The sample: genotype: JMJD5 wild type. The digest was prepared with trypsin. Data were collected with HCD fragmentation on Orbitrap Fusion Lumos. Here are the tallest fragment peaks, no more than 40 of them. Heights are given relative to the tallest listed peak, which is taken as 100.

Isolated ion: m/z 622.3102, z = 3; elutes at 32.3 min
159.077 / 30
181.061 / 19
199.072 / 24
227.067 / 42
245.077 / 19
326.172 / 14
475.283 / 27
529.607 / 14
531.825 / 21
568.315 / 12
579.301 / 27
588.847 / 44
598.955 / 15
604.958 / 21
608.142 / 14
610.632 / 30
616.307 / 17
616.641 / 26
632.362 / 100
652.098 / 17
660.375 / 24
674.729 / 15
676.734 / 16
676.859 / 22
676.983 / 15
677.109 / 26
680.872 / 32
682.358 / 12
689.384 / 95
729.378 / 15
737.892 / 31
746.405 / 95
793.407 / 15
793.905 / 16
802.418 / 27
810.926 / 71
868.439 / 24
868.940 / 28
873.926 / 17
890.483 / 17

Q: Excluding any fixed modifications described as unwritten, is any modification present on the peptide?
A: The answer is no.

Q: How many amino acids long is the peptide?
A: Peptide length = 15 residues.

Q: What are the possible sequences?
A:
  EDENNSNITRLFREK 99%

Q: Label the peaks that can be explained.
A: b2-H2O = 227.067, b2 = 245.077, y7 2+ = 475.283, y8 2+ = 531.825, y9 2+ = 588.847, precursor-H2O 3+ = 616.307, precursor-H2O 3+ isotope = 616.641, y10 2+ = 632.362, y11-NH3 2+ = 680.872, y11 2+ = 689.384, y12-NH3 2+ = 737.892, y12 2+ = 746.405, y13-NH3 2+ = 802.418, y13 2+ = 810.926, y14 2+ = 868.439, y14 2+ isotope = 868.940